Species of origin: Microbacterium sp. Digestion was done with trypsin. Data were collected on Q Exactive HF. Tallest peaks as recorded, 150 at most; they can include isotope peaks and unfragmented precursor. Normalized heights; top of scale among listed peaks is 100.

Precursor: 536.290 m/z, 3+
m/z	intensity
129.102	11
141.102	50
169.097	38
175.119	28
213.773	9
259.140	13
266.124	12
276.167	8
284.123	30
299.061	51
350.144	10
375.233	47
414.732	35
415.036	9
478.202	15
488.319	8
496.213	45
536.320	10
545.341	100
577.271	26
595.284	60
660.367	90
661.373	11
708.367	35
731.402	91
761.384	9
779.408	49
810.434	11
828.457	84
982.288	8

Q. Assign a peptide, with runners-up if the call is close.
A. {"ETHQVLAPADGIVTR": "99%"}

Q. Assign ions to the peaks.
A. 141.102 [int. AP-CO] | 169.097 [int. AP] | 175.119 [y1] | 259.140 [y2-NH3] | 266.124 [int. HQ] | 276.167 [y2] | 284.123 [int. PAD] | 350.144 [b3-H2O] | 375.233 [y3] | 414.732 [y8^2] | 478.202 [b4-H2O] | 488.319 [y4] | 496.213 [b4] | 545.341 [y5] | 577.271 [b5-H2O] | 595.284 [b5] | 660.367 [y6] | 661.373 [y6 M+1] | 708.367 [b6] | 731.402 [y7] | 779.408 [b7] | 828.457 [y8]

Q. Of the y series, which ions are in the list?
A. y1, y2, y3, y4, y5, y6, y7 and y8.